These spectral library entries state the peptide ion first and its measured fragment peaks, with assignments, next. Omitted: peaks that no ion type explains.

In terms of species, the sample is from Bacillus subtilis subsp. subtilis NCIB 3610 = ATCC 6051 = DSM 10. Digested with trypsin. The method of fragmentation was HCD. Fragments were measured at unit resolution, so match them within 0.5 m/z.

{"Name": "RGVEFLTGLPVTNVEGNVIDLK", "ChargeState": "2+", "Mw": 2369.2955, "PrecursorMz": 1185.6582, "ions": [[214.15, 8, "b2"], [242.17, 7, "y2-18"], [260.22, 86, "y2"], [375.26, 42, "y3"], [376.19, 9, "y3 isotope"], [442.15, 16, "b4"], [488.21, 29, "y4"], [489.22, 10, "y4 isotope"], [587.20, 12, "y5"], [589.29, 8, "b5"], [601.26, 11, "y11^2"], [702.33, 16, "b6"], [703.45, 9, "b6 isotope"], [758.37, 21, "y7"], [803.38, 12, "b7"], [804.33, 8, "b7 isotope"], [860.33, 9, "b8"], [870.49, 5, "y8-17"], [887.43, 8, "y8"], [945.55, 26, "a9"], [973.51, 100, "b9"], [1141.61, 6, "a11"], [1169.65, 20, "b11"], [1177.59, 57, "parent-17^2"]]}
How sure: confident, 99%

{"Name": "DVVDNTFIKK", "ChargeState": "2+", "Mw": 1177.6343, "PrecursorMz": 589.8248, "ions": [[215.04, 100, "b2"], [257.20, 10, "y2-18"], [275.28, 46, "y2"], [314.12, 12, "b3"], [319.17, 45, "y5^2"], [388.26, 22, "y3"], [433.42, 17, "y7^2"], [532.27, 10, "y9^2"], [535.30, 14, "y4"], [580.72, 10, "parent-18^2"], [636.32, 14, "y5"], [644.27, 10, "b6"], [750.38, 39, "y6"], [751.46, 9, "y6 isotope"], [865.37, 88, "y7"], [866.40, 30, "y7 isotope"], [947.45, 8, "y8-17"], [964.44, 89, "y8"], [965.53, 42, "y8 isotope"]]}
How sure: confident, 99%